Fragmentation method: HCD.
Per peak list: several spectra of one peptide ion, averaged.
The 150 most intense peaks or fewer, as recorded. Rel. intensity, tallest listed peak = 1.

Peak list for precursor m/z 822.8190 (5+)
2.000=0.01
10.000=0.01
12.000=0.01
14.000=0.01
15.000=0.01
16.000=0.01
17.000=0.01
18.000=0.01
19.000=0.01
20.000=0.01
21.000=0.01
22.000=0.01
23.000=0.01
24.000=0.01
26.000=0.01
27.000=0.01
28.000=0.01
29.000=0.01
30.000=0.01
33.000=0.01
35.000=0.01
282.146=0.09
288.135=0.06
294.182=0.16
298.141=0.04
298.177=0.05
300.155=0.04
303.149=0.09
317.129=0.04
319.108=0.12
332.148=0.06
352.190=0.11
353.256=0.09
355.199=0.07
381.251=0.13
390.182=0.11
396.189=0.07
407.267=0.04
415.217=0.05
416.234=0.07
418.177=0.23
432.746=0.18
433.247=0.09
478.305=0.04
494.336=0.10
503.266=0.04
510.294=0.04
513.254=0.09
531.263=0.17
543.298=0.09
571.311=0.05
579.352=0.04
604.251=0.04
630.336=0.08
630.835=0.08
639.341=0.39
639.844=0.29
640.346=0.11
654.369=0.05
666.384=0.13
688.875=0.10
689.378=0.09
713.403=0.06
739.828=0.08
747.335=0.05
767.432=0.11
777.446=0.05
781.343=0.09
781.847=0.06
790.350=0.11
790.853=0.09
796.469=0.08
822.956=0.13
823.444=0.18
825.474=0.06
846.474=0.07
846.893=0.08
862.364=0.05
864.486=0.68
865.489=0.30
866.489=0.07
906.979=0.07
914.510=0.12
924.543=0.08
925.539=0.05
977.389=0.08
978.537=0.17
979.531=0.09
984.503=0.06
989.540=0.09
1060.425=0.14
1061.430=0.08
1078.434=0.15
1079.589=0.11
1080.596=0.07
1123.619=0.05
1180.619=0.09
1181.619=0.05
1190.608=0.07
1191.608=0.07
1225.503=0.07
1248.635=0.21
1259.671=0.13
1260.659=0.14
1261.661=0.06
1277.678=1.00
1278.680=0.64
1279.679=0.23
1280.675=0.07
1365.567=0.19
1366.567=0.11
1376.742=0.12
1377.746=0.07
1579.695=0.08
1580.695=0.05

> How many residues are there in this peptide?
It contains 39 residues.

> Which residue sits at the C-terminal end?
K = lysine.

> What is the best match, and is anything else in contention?
TC[Carbamidomethyl]GVLSEDDTFGTITIAEPIGIIC[Carbamidomethyl]GIVPTTNPTSTAIFK
Est. probability: 0.99
Next best: none in contention

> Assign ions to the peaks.
ion	m/z
y12	1277.68
y8	864.49
y12 isotope	1278.68
y12++	639.34
y8 isotope	865.49
y12++ isotope	639.84
y12 2nd isotope	1279.68
b4	418.18
b13-H2O	1365.57
y8++	432.75
b5	531.26
y9	978.54
y2	294.18
b10	1078.43
b10-H2O	1060.43
y12-NH3	1260.66
int. PIGI	381.25
y6	666.38
y12-H2O	1259.67
y13	1376.74
b3	319.11
y12++ 2nd isotope	640.35
y7	767.43
a4	390.18
b13-H2O isotope	1366.57
y13++	688.88
int. PIGII	494.34
y13++ isotope	689.38
y9 isotope	979.53
y11	1180.62
b5-H2O	513.25
int. TAIF	433.25
int. PTT-H2O	282.15
y12-H2O++	630.34
b9	977.39
y12-H2O++ isotope	630.84
b15-H2O	1579.70
b10-H2O isotope	1061.43
y13 isotope	1377.75
y8 2nd isotope	866.49
y8-H2O	846.47
y12 3rd isotope	1280.68
b11	1225.50
y12-NH3 isotope	1261.66
y11 isotope	1181.62
b15-H2O isotope	1580.70
int. PTSTAI	571.31
b8	862.36
b7	747.34
int. TIAE	415.22
int. VPT	298.18
int. PIGIIC[Carbamidomethyl]	654.37
a5	503.27
y5	579.35
y3	407.27
int. AEP	298.14
int. C[Carbamidomethyl]GV	317.13
y4	478.31
int. PTT	300.16

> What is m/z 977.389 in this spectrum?
The m/z 977.389 peak is b9, meaning the first 9 residues (TCGVLSEDD), charge 1+.